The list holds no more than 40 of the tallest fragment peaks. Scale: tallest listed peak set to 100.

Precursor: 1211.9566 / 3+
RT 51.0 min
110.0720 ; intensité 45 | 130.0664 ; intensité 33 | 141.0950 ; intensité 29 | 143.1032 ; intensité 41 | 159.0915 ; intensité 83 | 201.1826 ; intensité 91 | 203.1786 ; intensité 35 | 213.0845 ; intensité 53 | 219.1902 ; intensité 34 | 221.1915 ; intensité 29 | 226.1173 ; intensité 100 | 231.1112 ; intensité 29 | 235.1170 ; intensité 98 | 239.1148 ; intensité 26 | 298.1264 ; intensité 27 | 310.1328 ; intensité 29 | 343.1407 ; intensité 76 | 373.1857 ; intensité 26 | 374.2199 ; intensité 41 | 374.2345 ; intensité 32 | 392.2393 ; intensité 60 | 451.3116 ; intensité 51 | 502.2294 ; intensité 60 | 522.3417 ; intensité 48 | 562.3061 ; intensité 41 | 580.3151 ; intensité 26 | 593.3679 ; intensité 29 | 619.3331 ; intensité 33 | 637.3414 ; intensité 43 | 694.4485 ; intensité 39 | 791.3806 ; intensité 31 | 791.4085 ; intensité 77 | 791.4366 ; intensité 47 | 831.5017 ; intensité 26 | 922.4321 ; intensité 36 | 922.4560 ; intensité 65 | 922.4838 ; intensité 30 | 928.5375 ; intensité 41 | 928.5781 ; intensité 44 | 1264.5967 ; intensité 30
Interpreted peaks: 110.0720 immonium H, 159.0915 immonium W, 343.1407 PMN internal, 373.1857 PQF internal, 392.2393 b1, 451.3116 y1, 522.3417 y2, 562.3061 b3-H2O, 580.3151 b3, 619.3331 b4-H2O, 637.3414 b4, 694.4485 y4, 791.4085 b6, 831.5017 y5, 922.4560 b7, 928.5375 y6, 1264.5967 b10
Leading candidate: (+304.21)-STSGPGMPMNWPQFEEWNPDLPHTAAK(+304.21) (90%)
Elemental formula: C149[13C]14H241N41[15N]2O47S2
Calculated monoisotopic mass: 3632.7642 Da
Bond coverage: 11 of 26
Protein: Protein kinase C and casein kinase substrate in neurons protein 1 (Pacsin1, Q9Z0W5)
Taxon: Rattus norvegicus
Observed mass: 3632.848 Da
Residues the ladder does not order: T2-S3, P5-G6, P8-N10, W11-L21, T24-A25

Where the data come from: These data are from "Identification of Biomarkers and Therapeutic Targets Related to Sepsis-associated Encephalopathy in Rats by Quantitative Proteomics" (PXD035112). Organism of origin: Rattus norvegicus. Experimental condition: strain: Sprague-Dawley; material: whole brain tissue; time: 24 h after surgery; mixed groups: cecal ligation and puncture sepsis and sham surgery. The proteins were cleaved with trypsin. Spectrometer: TripleTOF 5600.